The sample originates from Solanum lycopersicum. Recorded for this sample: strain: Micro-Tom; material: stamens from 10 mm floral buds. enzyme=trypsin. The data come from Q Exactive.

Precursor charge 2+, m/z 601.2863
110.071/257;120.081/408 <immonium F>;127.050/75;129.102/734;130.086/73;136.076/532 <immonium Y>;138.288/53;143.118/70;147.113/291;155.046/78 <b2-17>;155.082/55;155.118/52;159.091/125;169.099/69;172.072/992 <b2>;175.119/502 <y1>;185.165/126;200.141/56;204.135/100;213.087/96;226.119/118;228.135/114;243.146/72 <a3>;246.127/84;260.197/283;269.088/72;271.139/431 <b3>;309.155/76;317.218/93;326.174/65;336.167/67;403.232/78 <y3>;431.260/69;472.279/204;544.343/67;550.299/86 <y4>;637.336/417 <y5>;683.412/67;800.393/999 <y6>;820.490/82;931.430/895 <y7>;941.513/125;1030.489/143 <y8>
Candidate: GNVMYSFLDR (prob. 99%)
Monoisotopic mass: 1200.5597 Da
Precursor error: -1.4 ppm
Share of listed intensity explained: 60%
Bonds covered: 7 of 9
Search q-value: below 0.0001
Source protein: Large ribosomal subunit protein uL5c (LOC101250331, A0A3Q7HY56)
Precursor neutral mass: 1200.558 Da